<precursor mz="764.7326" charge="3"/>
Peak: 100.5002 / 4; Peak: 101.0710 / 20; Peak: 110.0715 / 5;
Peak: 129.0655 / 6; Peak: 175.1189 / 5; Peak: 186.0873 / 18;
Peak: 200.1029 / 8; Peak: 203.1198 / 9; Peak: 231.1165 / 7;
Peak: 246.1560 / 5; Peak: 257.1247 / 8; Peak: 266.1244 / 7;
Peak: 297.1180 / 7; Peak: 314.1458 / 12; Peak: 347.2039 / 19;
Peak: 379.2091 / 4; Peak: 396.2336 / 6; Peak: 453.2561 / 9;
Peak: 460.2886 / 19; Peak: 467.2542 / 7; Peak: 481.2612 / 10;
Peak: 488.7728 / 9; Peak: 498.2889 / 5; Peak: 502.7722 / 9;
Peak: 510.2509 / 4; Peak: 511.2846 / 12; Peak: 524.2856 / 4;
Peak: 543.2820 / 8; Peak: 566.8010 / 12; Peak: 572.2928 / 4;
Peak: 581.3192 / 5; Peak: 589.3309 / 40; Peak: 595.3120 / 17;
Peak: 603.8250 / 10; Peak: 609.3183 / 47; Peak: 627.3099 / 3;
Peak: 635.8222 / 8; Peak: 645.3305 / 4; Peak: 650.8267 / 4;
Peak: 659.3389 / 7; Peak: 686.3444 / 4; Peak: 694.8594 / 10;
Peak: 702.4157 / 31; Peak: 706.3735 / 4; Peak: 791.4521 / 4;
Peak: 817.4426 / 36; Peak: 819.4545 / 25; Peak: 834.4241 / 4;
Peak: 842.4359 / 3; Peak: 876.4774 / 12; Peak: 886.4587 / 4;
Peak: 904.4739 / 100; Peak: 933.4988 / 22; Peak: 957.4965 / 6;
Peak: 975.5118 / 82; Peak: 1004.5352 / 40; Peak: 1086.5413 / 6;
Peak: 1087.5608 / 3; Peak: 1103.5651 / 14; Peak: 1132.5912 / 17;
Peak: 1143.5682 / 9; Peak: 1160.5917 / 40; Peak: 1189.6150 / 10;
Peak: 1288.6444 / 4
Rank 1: VMIHQPLGGAQGQASDIEITAR
Posterior probability: 99%
PTMs: none
Formula: C97H162N30O32S
Calculated mass: 2291.1692 Da
Bonds covered: 19 of 21
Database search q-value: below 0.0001
Protein: ATP-dependent Clp protease proteolytic subunit (clpP, F0RD59)
Taxon: Cellulophaga lytica
Measured neutral mass: 2291.176 Da
Matched peaks: 101.07 imm Q, 110.07 imm H, 129.07 internal-GA, 175.12 y1, 186.09 internal-QG, 200.10 internal-AQ, 203.12 a2, 231.12 b2, 246.16 y2, 257.12 internal-GAQ, 266.12 internal-HQ, 314.15 internal-QGQ, 347.20 y3, 379.21 internal-IHQ, 460.29 y4, 467.25 b9²⁺, 481.26 b4, 502.77 b10²⁺, 510.25 internal-MIHQ, 524.29 internal-PLGGAQ, 543.28 y10-H2O²⁺, 566.80 b11²⁺, 581.32 a5, 589.33 y5, 595.31 b12²⁺, 609.32 b5, 635.82 y12-H2O²⁺, 650.83 b13-NH3²⁺, 659.34 b13²⁺, 686.34 b14-NH3²⁺, 694.86 b14²⁺, 702.42 y6, 706.37 b6, 817.44 y7, 819.45 b7, 842.44 y17²⁺, 876.48 b8, 886.46 y8-H2O, 904.47 y8, 933.50 b9, 957.50 y9-H2O, 975.51 y9, 1004.54 b10, 1086.54 y10-NH3, 1103.57 y10, 1132.59 b11, 1143.57 y11-NH3, 1160.59 y11, 1189.62 b12, 1288.64 y12

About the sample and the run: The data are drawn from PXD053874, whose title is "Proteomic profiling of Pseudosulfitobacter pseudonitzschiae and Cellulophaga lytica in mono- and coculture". Species in the dataset: Cellulophaga lytica and Pseudosulfitobacter pseudonitzschiae. Experimental condition: material: cells from agar colonies; medium: RMAR agar (1.2% agar). Digestion was done with trypsin. Instrument used: Orbitrap Exploris 480. Fragmentation used: HCD.